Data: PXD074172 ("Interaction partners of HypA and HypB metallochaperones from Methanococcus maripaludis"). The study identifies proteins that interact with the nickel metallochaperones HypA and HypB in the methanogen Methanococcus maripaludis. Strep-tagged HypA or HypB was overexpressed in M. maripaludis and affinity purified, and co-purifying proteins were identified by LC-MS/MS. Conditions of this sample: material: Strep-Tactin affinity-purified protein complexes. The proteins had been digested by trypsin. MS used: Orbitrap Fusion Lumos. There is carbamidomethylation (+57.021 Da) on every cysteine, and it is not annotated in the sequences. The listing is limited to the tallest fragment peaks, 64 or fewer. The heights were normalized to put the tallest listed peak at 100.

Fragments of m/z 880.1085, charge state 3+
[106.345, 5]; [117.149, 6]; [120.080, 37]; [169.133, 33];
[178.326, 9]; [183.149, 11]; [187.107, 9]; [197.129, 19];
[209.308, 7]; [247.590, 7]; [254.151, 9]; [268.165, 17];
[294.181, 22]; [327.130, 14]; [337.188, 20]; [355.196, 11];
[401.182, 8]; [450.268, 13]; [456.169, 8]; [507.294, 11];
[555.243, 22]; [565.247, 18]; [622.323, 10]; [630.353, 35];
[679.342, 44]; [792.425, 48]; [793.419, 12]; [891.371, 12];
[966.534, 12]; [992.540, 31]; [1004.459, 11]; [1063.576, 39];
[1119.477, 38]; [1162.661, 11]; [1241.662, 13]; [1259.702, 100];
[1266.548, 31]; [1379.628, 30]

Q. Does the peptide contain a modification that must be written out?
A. Yes. Modification list: oxidation on M1.

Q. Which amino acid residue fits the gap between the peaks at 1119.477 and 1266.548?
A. The residue matching the gap of 147.071 is phenylalanine (F), residue mass 147.068.

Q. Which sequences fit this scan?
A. {"M[Oxidation]VGFNPDNIDFIPVASLLGDNVFK": "99%"}

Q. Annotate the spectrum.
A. 120.080 [imm. F] | 197.129 [y3^2] | 254.151 [y4^2] | 268.165 [int PVA] | 294.181 [y2] | 327.130 [int NPD] | 355.196 [int PVAS] | 507.294 [y4] | 555.243 [int PDNID] | 565.247 [b5] | 622.323 [y5] | 630.353 [y12^2] | 679.342 [y6] | 792.425 [y7] | 891.371 [b8] | 992.540 [y9] | 1004.459 [b9] | 1063.576 [y10] | 1119.477 [b10] | 1162.661 [y11] | 1259.702 [y12] | 1266.548 [b11] | 1379.628 [b12]

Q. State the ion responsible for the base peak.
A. The peak at m/z 1259.702 is the ion y12, which here means the last 12 residues (PVASLLGDNVFK), charge 1+.

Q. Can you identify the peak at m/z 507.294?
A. At m/z 507.294 the ion is y4, which denotes the last 4 residues (NVFK), charge 1+.

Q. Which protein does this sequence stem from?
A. Elongation factor 1-alpha (tuf, Q6LXI1), residues 175 to 198.